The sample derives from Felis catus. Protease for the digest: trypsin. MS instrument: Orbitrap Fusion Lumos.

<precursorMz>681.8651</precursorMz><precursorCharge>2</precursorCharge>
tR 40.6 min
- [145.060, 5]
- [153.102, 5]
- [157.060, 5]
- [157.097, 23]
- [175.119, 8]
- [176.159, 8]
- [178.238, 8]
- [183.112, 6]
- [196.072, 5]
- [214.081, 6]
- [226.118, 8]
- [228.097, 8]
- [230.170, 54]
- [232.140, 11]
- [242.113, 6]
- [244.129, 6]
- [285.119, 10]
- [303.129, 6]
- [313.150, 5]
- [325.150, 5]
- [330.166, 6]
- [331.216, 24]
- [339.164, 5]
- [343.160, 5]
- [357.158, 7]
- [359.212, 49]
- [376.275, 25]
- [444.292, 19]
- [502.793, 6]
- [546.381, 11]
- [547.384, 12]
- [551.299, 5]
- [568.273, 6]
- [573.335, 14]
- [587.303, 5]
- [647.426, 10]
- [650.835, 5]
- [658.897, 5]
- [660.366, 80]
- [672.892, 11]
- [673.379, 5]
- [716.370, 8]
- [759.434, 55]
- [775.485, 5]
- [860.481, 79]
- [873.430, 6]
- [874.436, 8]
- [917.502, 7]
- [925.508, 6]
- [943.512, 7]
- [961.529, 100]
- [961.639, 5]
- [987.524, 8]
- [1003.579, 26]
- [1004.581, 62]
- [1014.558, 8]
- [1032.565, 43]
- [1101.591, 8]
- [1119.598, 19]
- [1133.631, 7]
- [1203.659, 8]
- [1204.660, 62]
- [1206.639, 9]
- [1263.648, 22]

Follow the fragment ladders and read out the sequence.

Precursor record: m/z 681.8651 | charge 2+ | neutral mass 1361.716 Da.

y series, C-terminal end first, starting from the mass of water plus a proton (19.018):
y1 175.119: +156.101 = R
y2 232.140: +57.021 = G
y4 444.292: +212.152 = perhaps L/I + V (order unknown)
y5 573.335: +129.043 = E
y6 660.366: +87.031 = S
y7 759.434: +99.068 = V
y8 860.481: +101.047 = T
y9 961.529: +101.048 = T
y10 1032.565: +71.036 = A
y11 1119.598: +87.033 = S
y12 1206.639: +87.041 = S
y13 1263.648: +57.009 = G
What remains between the final y ion and the whole peptide (MH+)? 99.07 = V

From a start of one proton (1.007), the b ions read from the N-terminal end:
b 157.097: +156.090 = perhaps R, or G + V (order unknown)
b 244.129: +87.032 = S

Combined: VGSSATTVSE[212.152 Da]GR. These steps give only the mass of each gap.

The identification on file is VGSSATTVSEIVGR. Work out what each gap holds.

212.152 Da is IV, whose residues add up to 212.152.
Total: 1361.715 Da calculated, 1361.716 Da from the precursor.

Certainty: firm
Fragment assignments: {"961.53": "y9", "660.37": "y6", "860.48": "y8", "759.43": "y7", "1032.57": "y10", "157.10": "b2", "1263.65": "y13", "444.29": "y4", "1119.60": "y11", "573.34": "y5", "232.14": "y2", "1206.64": "y12", "1014.56": "y10-H2O", "175.12": "y1", "226.12": "b3-H2O", "1101.59": "y11-H2O", "943.51": "y9-H2O", "330.17": "internal-SEI", "303.13": "internal-GSSA", "244.13": "b3", "145.06": "internal-GS", "313.15": "b4-H2O", "551.30": "y11-H2O(2+)"}